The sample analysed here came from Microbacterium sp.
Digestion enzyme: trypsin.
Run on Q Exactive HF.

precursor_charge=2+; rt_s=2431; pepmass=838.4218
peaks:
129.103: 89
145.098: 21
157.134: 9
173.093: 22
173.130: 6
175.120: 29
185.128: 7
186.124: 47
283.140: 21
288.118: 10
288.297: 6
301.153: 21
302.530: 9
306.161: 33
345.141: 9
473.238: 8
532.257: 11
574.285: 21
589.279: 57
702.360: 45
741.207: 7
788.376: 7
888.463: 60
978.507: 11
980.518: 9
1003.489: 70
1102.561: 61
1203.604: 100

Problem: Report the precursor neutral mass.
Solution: 1674.829 Da, calculated as (m/z − 1.00728) × 2.

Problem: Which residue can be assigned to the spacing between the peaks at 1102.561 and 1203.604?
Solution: Observed difference: 101.043. Matching residue: threonine (T). Residue mass: 101.048.

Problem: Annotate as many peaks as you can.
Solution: 175.120 (y1 +R), 306.161 (y2 +M), 532.257 (y4 +PE), 589.279 (y5 +G), 702.360 (y6 +L), 888.463 (y8 +SV), 1003.489 (y9 +D), 1102.561 (y10 +V), 1203.604 (y11 +T), 173.093 (b2 +TA), 288.118 (b3 +D), 345.141 (b4 +G), 473.238 (b5 +K), 574.285 (b6 +T), 788.376 (b8 +VD), 145.098 (a2), 186.124 (internal GK), 301.153 (internal DGK)

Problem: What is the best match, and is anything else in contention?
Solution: TADGKTVDSVLGPEMR (prob. 0.99)

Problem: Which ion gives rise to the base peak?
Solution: m/z 1203.604, ion y11, the last 11 residues (TVDSVLGPEMR), charge 1+.

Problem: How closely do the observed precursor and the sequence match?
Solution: Using the theoretical m/z of 838.4196, one obtains an error of +2.6 ppm.

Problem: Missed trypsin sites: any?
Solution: 1 altogether: after K5.